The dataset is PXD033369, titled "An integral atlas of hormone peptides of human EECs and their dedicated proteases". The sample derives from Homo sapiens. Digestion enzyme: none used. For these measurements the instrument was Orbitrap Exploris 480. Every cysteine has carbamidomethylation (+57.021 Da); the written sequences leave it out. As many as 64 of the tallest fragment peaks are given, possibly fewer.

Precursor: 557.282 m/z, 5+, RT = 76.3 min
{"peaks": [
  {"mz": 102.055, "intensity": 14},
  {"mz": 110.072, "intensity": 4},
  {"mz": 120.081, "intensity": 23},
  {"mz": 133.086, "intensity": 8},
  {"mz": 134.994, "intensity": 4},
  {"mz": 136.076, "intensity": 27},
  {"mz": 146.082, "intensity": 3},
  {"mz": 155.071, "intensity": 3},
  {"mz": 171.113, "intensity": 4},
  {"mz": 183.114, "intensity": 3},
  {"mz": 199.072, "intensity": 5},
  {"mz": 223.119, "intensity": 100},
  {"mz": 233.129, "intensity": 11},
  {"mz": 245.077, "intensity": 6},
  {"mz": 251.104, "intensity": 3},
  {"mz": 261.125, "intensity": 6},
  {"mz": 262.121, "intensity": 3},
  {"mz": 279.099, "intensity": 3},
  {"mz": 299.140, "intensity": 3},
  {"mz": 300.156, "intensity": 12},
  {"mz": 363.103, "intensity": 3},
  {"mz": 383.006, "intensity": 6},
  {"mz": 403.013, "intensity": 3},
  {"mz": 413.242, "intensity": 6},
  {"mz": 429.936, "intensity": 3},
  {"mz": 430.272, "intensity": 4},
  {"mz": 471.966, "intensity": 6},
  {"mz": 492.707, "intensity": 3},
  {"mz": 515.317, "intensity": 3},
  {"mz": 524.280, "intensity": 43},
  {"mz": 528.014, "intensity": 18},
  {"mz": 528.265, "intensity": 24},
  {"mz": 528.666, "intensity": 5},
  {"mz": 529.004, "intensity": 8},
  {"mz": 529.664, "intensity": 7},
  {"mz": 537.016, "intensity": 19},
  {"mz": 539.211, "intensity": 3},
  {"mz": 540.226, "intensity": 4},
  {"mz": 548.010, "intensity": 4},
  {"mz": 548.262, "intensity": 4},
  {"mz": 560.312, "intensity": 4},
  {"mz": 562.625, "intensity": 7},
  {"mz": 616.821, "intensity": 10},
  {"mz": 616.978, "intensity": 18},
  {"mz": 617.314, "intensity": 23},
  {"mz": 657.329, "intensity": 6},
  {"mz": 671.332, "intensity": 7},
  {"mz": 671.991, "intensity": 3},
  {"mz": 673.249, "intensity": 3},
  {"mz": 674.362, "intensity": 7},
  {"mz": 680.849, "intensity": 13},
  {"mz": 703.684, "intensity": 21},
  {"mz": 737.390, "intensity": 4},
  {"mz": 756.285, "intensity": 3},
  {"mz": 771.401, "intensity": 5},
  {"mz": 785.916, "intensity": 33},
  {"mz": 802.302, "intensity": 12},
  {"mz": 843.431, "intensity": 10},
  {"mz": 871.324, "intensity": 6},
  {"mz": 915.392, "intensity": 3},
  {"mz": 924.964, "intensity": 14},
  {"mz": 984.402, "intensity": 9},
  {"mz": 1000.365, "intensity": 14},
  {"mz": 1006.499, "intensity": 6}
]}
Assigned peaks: 102.055 is imm E, 110.072 is imm H, 120.081 is imm F, 136.076 is imm Y, 171.113 is b2, 233.129 is internal-PY-CO, 251.104 is internal-YD-CO, 261.125 is internal-PY, 262.121 is internal-FN, 279.099 is internal-YD, 300.156 is b3, 413.242 is b4, 524.280 is y12^3, 560.312 is b5, 562.625 is y13^3, 616.821 is y9^2, 616.978 is y14^3, 617.314 is y14^3 M+1, 657.329 is b6-NH3, 671.332 is y15^3, 674.362 is b6, 680.849 is y10^2, 703.684 is y16^3, 737.390 is y11^2, 771.401 is b7, 785.916 is y12^2, 843.431 is y13^2, 924.964 is y14^2, 1006.499 is y15^2
What it could be:
1) LGELFNPYYDPLQWKSSHFERR - 99%
PTMs: none; Formula: C130H184N34O35; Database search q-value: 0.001; From protein: Secretogranin-1 (CHGB, P05060); Residues: 518-539; Precursor neutral mass: 2781.374 Da